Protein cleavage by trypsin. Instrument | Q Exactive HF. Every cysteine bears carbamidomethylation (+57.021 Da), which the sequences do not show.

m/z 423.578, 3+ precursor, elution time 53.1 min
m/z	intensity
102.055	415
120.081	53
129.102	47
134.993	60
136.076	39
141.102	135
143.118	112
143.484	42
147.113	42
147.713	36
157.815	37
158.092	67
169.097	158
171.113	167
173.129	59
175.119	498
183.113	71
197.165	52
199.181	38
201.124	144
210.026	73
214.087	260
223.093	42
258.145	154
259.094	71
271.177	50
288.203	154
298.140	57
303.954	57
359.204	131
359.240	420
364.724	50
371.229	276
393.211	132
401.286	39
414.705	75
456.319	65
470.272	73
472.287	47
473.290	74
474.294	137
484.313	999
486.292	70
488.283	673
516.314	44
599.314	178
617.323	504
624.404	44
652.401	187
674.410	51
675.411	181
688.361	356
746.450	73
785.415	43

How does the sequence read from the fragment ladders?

The neutral mass is 1267.712 Da for the 3+ precursor at m/z 423.578.

y ladder as read from the C-terminus, with water plus a proton (19.018) as the base:
y1 175.119: +156.101 = R
y2 288.203: +113.084 = L/I
y3 359.240: +71.037 = A
y4 488.283: +129.043 = E
y5 617.323: +129.040 = E
y6 688.361: +71.038 = A
y7 785.415: +97.054 = P
Spacing between the final y ion and MH+: 483.30 = an unresolved gap

b-ion series, N-terminus onward, starting at 1.007 (a proton):
b2 258.145: +257.138 = a gap that may be E + K, or R + T (this step gives no order)
b3 371.229: +113.084 = L/I
b4 484.313: +113.084 = L/I
b6 652.401: +168.088 = a gap that may be A + P (this step gives no order)

Combined: {257.138}LLPAEEALR. These steps give only the mass of each gap. Any L could be I.

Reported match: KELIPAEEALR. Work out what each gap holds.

KE weighs 257.138, for the gap of 257.138.
Its calculated mass is 1267.714 Da, and the precursor gives 1267.712.

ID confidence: 99%
Peak assignments:
| m/z | ion |
|---|---|
| 102.055 | E immonium |
| 141.102 | int(PA-CO) |
| 158.092 | y1-NH3 |
| 169.097 | int(PA) |
| 175.119 | y1 |
| 258.145 | b2 |
| 259.094 | int(EE) |
| 271.177 | y2-NH3 |
| 288.203 | y2 |
| 298.140 | int(PAE) |
| 359.240 | y3 |
| 371.229 | b3 |
| 393.211 | y7²⁺ |
| 456.319 | a4 |
| 470.272 | y4-H2O |
| 484.313 | b4 |
| 488.283 | y4 |
| 599.314 | y5-H2O |
| 617.323 | y5 |
| 624.404 | a6 |
| 652.401 | b6 |
| 688.361 | y6 |
| 785.415 | y7 |